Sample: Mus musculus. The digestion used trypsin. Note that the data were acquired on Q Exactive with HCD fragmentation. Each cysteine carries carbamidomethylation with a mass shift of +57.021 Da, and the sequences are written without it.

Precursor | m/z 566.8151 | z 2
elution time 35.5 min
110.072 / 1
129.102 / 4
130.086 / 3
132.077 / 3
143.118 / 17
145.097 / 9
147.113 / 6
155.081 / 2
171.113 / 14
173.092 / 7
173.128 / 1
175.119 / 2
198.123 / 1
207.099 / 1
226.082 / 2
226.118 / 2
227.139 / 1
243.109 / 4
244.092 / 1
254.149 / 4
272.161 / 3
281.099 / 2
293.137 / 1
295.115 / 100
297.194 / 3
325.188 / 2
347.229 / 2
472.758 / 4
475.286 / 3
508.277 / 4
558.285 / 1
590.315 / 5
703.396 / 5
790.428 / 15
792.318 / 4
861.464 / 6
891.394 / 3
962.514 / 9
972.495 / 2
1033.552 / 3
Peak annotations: 129.102 = y1-H2O | 130.086 = y1-NH3 | 143.118 = a2 | 145.097 = AT-CO internal | 147.113 = y1 | 155.081 = AT-H2O internal | 171.113 = b2 | 173.092 = AT internal | 244.092 = DQ internal | 254.149 = b3-H2O | 272.161 = b3 | 325.188 = b4-H2O | 347.229 = y3 | 472.758 = y9-H2O²⁺ | 475.286 = y4 | 508.277 = y10-H2O²⁺ | 590.315 = y5 | 703.396 = y6 | 790.428 = y7 | 861.464 = y8 | 962.514 = y9 | 1033.552 = y10
Top candidate: VATASLDQTVK (prob. 99%)
Mods: none
Elemental formula: C48H85N13O18
Theoretical neutral mass: 1131.6136 Da
Bonds covered: 9 of 10
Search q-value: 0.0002
Protein match: WD repeat-containing protein 18 (Wdr18, Q4VBE8)
Organism: Mus musculus